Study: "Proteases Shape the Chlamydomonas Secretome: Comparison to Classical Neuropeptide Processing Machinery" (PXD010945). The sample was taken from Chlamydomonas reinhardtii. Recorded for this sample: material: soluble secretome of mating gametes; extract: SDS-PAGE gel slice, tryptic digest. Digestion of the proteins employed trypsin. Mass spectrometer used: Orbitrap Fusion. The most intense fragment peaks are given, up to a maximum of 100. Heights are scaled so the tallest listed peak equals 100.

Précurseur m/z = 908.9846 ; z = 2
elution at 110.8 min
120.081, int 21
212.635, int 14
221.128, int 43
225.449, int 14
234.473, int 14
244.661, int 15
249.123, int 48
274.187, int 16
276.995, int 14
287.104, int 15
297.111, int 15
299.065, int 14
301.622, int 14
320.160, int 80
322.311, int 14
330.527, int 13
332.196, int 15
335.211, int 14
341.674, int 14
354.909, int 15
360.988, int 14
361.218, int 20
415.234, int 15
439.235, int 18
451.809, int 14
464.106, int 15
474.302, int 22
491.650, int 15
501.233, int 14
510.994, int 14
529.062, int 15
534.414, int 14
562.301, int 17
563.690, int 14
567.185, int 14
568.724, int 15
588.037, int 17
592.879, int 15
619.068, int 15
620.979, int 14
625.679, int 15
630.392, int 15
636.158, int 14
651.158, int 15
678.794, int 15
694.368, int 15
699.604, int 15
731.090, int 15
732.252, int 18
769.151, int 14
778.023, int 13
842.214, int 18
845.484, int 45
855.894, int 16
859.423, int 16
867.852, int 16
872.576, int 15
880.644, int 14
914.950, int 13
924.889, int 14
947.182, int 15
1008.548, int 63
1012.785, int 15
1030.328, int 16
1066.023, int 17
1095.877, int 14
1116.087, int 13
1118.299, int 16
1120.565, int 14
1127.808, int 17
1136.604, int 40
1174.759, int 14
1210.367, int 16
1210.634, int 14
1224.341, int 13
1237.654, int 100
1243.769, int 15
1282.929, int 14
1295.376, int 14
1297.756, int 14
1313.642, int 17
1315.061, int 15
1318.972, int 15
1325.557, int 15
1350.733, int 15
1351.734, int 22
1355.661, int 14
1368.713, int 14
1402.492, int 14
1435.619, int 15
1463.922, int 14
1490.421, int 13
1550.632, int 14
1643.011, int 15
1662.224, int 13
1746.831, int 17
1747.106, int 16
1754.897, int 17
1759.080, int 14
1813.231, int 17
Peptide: TFAFLTQYNTGVLSVR (almost certain, 99%)
Elemental formula: C84H129N21O24
Calculated mass: 1815.9519 Da
Share of listed intensity explained: 32%
Bond coverage: 11 of 15
Neutral mass: 1815.955 Da
Order taken from the database: T1-F2, N9-T10, G11-V12, V15-R16
Fragment matches:
120.08  imm. F
221.13  a2
249.12  b2
274.19  y2
320.16  b3
332.20  internal AFL
361.22  y3
474.30  y4
562.30  b5-H2O
630.39  y6
845.48  y8
1008.55  y9
1136.60  y10
1237.65  y11
1350.73  y12
1351.73  y12 iso1